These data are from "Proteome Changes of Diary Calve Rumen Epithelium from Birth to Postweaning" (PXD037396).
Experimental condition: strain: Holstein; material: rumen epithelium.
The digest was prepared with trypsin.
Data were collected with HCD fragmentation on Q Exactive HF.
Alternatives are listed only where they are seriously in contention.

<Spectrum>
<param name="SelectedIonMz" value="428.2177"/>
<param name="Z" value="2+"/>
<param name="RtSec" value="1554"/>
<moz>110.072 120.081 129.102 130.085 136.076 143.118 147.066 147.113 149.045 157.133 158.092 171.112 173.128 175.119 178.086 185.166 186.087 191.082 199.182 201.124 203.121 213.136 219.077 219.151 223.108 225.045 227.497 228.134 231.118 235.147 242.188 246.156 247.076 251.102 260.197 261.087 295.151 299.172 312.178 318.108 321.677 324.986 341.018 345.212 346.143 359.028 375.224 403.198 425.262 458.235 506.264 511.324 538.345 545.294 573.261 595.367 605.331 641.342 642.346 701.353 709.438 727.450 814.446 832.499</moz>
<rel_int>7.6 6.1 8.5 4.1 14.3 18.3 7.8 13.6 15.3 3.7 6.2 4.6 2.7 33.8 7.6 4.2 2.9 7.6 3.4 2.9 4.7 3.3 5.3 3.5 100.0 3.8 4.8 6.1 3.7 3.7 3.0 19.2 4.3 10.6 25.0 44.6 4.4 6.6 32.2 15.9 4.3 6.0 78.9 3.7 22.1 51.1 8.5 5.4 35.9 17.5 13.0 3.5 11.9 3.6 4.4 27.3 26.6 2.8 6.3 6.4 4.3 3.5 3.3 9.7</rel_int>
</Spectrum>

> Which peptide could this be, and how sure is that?
* SYVMDIK [very high]

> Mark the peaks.
129.102 -> y1-H2O | 130.085 -> y1-NH3 | 136.076 -> imm. Y | 147.113 -> y1 | 223.108 -> a2 | 242.188 -> y2-H2O | 251.102 -> b2 | 260.197 -> y2 | 346.143 -> internal VMD | 375.224 -> y3 | 506.264 -> y4 | 605.331 -> y5

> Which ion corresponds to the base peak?
m/z 223.108 is labelled a2, which refers to the first 2 residues (SY), charge 1+, minus CO.

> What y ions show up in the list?
y1, y2, y3, y4 and y5.

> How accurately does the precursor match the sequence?
Theoretical m/z 428.2177; mass error +0.1 ppm.

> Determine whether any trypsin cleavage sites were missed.
Zero missed sites.